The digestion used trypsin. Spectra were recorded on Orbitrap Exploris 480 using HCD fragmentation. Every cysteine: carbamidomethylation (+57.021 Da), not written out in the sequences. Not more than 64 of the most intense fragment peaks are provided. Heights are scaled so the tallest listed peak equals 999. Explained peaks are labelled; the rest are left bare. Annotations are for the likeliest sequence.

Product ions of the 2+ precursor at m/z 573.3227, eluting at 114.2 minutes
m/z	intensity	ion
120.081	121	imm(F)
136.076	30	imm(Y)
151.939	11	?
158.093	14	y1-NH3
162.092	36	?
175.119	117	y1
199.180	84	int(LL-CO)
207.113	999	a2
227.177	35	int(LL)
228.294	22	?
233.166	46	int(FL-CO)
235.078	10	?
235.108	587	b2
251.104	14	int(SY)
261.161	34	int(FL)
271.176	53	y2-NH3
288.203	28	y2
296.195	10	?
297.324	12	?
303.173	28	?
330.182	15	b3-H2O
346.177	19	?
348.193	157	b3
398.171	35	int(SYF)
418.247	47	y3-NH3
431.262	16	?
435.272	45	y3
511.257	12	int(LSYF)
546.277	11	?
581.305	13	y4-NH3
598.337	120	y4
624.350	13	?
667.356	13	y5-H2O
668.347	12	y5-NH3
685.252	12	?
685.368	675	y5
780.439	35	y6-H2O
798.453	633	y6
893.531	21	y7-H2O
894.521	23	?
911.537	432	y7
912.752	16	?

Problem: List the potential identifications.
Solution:
  SFLLSYFLR - 99%

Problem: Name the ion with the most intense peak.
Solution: m/z 207.113 is a2: the first 2 residues (SF), charge 1+, minus CO.

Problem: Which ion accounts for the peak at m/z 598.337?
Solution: The annotation at m/z 598.337 is y4, which stands for the last 4 residues (YFLR), charge 1+.

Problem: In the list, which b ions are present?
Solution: b2 and b3.